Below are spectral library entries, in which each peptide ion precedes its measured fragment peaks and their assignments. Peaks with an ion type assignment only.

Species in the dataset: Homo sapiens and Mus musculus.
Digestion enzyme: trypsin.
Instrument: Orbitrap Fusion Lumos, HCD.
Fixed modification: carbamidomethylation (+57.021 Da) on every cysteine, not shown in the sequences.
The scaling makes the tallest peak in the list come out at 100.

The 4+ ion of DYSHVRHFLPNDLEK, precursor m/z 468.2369
147.113 23 y1
201.123 9 internal-DL-CO
212.103 12 internal-PN
225.098 7 internal-SH
229.119 4 internal-DL
230.077 4 internal-ND
243.134 4 internal-LE
251.103 61 a2
258.145 26 y2-H2O
276.156 19 y2
279.098 7 b2
327.130 26 internal-PND
343.162 5 internal-NDL
349.672 14 y6-NH3++
358.185 48 y6++
389.240 22 y3
439.208 3 b7-H2O++
439.700 5 b7-NH3++
440.214 11 internal-LPND
448.213 86 b7++
502.273 3 y12+++
503.189 5 b4
504.267 32 y4
512.742 6 b8-H2O++
513.236 4 b8-NH3++
521.747 100 b8++
531.283 14 y13+++
569.258 8 internal-PNDLE
578.289 66 b9++
601.284 9 y5-NH3
618.310 34 y5
626.816 3 b10++
683.837 8 b11++
697.351 5 y6-H2O
698.337 32 y6-NH3
715.362 81 y6
741.350 12 b12++
758.358 17 b6
895.416 42 b7
1042.484 7 b8
1155.567 7 b9
Match confidence: 98%

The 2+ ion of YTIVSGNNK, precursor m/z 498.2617
147.113 23 y1
237.123 54 a2
244.129 6 y2-NH3
247.108 33 b2-H2O
261.156 11 y2
265.118 45 b2
360.191 31 b3-H2O
375.199 6 y3
432.220 19 y4
502.225 7 y5-NH3
519.252 93 y5
601.294 9 y6-NH3
618.320 100 y6
714.377 8 y7-NH3
731.404 99 y7
832.451 36 y8
Match confidence: 99%

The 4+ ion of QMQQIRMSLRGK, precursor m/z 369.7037
147.113 28 y1
204.134 14 y2
242.096 24 b2-H2O
243.080 29 b2-NH3
260.107 13 b2
283.169 11 y7+++
320.864 28 y8+++
343.209 20 y3-NH3
360.235 16 y3
365.201 79 parent-H2O++++
365.452 45 parent-H2O++++ isotope
384.202 14 b6-H2O++
415.737 71 y7-NH3++
424.251 99 y7++
443.901 45 b11+++
473.320 38 y4
480.792 92 y8++
536.303 56 y9-NH3++
542.341 15 y5-H2O
543.326 18 y5-NH3
544.820 79 y9++
560.352 62 y5
600.337 100 y10-NH3++
608.850 59 y10++
691.391 39 y6
Match confidence: 99%

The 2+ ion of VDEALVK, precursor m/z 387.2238
147.113 21 y1
187.108 19 a2
215.103 16 b2
228.171 4 y2-H2O
246.182 29 y2
284.198 2 internal-ALV
296.161 3 internal-EAL-H2O
298.104 2 internal-DEA-H2O
314.172 14 internal-EAL
316.114 59 internal-DEA
344.146 3 b3
359.266 12 y3
413.241 2 internal-EALV
415.183 4 b4
429.199 35 internal-DEAL
430.303 17 y4
500.273 2 a5
528.267 6 b5
541.335 7 y5-H2O
559.346 32 y5
656.362 6 y6-H2O
674.372 100 y6
Match confidence: 99%